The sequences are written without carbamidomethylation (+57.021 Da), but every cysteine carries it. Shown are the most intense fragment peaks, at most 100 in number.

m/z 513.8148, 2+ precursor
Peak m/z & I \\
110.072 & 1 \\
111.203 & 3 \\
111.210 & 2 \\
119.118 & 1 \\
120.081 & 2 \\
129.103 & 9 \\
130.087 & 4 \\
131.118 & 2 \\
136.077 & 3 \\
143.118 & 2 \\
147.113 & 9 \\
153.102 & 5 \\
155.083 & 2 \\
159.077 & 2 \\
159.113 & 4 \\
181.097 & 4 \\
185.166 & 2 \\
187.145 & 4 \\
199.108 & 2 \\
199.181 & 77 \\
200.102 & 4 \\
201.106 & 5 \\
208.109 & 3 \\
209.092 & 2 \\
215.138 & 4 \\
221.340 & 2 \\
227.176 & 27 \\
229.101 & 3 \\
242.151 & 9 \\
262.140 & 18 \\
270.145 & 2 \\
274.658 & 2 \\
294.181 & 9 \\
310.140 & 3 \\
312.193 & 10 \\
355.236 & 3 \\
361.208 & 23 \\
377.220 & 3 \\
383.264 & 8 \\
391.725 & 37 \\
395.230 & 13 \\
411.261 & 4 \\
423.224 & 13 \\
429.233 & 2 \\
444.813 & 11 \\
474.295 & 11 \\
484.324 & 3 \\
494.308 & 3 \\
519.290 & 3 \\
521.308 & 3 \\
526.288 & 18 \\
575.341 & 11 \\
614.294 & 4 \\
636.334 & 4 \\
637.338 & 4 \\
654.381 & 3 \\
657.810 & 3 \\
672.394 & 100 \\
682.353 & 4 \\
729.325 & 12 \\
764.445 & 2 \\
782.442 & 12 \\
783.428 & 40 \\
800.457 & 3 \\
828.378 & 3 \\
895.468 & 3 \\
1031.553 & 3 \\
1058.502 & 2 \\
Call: LLQPTLVDK - 99%
PTMs: none; Elemental formula: C47H83N11O14; Mass error: +2.9 ppm; Matched intensity: 74%; Cleavages seen: 7 of 8; From protein: Interferon-induced helicase C domain-containing protein 1 (IFIH1, Q9BYX4); Position in protein: 120-128; Organism: Homo sapiens; Precursor neutral mass: 1025.615 Da; Stretches of unproven order: none
Fragment ions: y6 = 672.39 | a2 = 199.18 | y7-17 = 783.43 | y7-18^2 = 391.73 | b2 = 227.18 | y3 = 361.21 | internal-PTLVD = 526.29 | y2 = 262.14 | y7-18 = 782.44 | y4 = 474.30 | y5 = 575.34 | internal-PTL = 312.19 | y1-18 = 129.10 | y1 = 147.11 | internal-LQ = 242.15 | internal-PTL-18 = 294.18 | y1-17 = 130.09 | internal-PTLV = 411.26 | internal-PT-18 = 181.10 | internal-TL = 215.14 | internal-TL-28 = 187.15 | y7 = 800.46 | b3 = 355.24 | y6-18 = 654.38 | internal-PT = 199.11 | internal-TLVD = 429.23

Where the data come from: Taxon: Homo sapiens. The technique used to fragment the peptides was HCD.